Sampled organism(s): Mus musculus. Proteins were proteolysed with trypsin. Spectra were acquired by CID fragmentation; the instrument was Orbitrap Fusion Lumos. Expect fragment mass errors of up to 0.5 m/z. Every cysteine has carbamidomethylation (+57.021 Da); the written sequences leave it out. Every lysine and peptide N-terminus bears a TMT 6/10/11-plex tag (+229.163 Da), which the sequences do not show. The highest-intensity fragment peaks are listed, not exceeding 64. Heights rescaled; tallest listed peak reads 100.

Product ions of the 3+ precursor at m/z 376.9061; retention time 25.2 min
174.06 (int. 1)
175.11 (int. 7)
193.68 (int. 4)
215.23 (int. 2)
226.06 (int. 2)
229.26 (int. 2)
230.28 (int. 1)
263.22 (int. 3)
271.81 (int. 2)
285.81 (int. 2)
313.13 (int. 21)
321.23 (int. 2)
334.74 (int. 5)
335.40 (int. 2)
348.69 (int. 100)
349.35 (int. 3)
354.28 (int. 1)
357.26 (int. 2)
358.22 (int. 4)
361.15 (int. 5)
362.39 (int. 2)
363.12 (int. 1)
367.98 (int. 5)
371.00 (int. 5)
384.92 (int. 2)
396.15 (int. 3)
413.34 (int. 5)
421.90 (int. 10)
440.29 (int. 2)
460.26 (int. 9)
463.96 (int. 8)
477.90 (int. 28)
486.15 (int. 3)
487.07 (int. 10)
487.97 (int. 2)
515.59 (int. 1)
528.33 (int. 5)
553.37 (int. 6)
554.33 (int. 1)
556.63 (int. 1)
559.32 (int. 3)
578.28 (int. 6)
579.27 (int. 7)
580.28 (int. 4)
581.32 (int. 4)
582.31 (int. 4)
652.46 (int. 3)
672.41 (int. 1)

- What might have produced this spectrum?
  RAIVVGER
ID confidence: 99%
Other contenders: none

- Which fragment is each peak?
  477.90: b7^2+
460.26: y4
175.11: y1
553.37: b3-NH3
361.15: y3
413.34: b6^2+
358.22: a1
559.32: y5
384.92: b5^2+
440.29: b2-NH3
554.33: b3-NH3 M+1

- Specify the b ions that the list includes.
  b5, b6 and b7.

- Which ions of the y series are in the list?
  y1, y3, y4 and y5.

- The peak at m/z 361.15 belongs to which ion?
  The annotation at m/z 361.15 is y3, which stands for the last 3 residues (GER), charge 1+.

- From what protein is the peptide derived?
  Retinol-binding protein 3 (Rbp3, P49194), residues 251 to 258; it is shared, with other genes numbering 1.